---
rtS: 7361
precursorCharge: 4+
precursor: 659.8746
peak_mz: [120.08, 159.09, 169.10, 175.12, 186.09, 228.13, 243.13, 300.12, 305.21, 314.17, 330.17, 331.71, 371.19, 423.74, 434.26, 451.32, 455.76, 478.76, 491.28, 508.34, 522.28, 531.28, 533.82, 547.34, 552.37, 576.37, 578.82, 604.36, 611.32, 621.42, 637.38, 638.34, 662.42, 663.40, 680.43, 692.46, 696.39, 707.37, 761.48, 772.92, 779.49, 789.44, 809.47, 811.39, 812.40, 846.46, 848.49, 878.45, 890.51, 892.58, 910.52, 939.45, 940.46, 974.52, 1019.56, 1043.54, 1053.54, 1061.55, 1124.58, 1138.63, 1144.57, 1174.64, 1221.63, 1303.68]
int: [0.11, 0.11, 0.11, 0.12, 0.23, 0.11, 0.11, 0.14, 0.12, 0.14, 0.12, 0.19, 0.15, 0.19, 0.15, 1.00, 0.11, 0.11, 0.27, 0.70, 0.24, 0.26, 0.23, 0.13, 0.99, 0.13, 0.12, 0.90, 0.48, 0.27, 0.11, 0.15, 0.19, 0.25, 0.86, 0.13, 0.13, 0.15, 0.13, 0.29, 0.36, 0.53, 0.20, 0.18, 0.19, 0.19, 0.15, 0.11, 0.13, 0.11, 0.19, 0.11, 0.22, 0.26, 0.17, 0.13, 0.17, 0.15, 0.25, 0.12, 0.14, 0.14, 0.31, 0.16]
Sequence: [+304.2071]-EGLGQGQSLEQLEALVQTK[+304.2071]
ID confidence: near certain
Close rivals: none
Monoisotopic mass: 2635.4678 Da
Cleavages seen: 14 of 18
Neutral mass: 2635.469 Da
Stretches of unproven order: G4-Q5, Q11-A14
Interpreted peaks:
  451.32 y1
  552.37 y2
  680.43 y3
  779.49 y4
  892.58 y5
  434.26 b1
  491.28 b2
  604.36 b3
  789.44 b5
  846.46 b6
  974.52 b7
  1061.55 b8
  1174.64 b9
  1303.68 b10
  662.42 y3-H2O
  663.40 y3-NH3
  331.71 y3-H2O++
  761.48 y4-H2O
  1043.54 b8-H2O
  576.37 a3
  186.09 GQ internal
  228.13 VQ internal
  243.13 LE internal
  314.17 LEA internal
  330.17 SLE internal
  371.19 LEQ internal
  305.21 tag ion

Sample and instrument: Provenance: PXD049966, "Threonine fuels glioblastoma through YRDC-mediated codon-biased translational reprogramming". Sampled organism(s): Homo sapiens. Conditions of this sample: strain: GSC456; material: glioblastoma stem cells; health: glioblastoma; fraction: 04. The protease here was trypsin. Fragmentation by HCD; spectra measured on Orbitrap Fusion Lumos.